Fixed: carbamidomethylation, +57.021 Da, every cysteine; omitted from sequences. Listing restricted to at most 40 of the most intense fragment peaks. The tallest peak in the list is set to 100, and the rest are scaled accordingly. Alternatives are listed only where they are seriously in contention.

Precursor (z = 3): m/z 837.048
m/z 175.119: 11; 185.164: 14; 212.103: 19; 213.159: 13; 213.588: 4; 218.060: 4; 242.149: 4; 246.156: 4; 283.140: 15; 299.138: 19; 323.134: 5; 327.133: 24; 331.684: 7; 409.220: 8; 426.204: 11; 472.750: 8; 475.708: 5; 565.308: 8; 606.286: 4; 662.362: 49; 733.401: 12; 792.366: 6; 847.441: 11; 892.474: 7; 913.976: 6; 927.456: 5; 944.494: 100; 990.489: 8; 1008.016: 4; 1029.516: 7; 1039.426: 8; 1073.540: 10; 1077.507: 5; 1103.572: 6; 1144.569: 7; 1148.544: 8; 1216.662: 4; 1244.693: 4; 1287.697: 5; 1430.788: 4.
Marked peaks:
* 175.119 = y1
* 212.103 = internal PN
* 218.060 = internal GC
* 246.156 = y2
* 283.140 = internal PNA
* 299.138 = a2
* 327.133 = b2
* 331.684 = y6(2+)
* 409.220 = y3
* 426.204 = b3
* 472.750 = y9(2+)
* 565.308 = y5
* 662.362 = y6
* 733.401 = y7
* 847.441 = y8
* 944.494 = y9
* 1073.540 = y10
* 1144.569 = y11
Peptide: YYVMGATSFGAGCAEPNAPGVYAR
Certainty: 99%
Not ruled out: n/a
Chemical formula: C111H161N29O34S2 | Monoisotopic mass: 2508.1202 Da | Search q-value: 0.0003 | Protein: Peptidase S1 domain-containing protein (DPMN_026703, A0A9D4RDS5) | Position in protein: 191-214 | Protein's organism: Dreissena polymorpha | Residues the ladder does not order: M4-C13, G20-V21

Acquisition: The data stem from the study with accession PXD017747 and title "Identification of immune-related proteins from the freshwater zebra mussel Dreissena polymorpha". The sample analysed here came from Dreissena polymorpha. Enzymatic digestion was performed using trypsin. Which instrument? Q Exactive HF.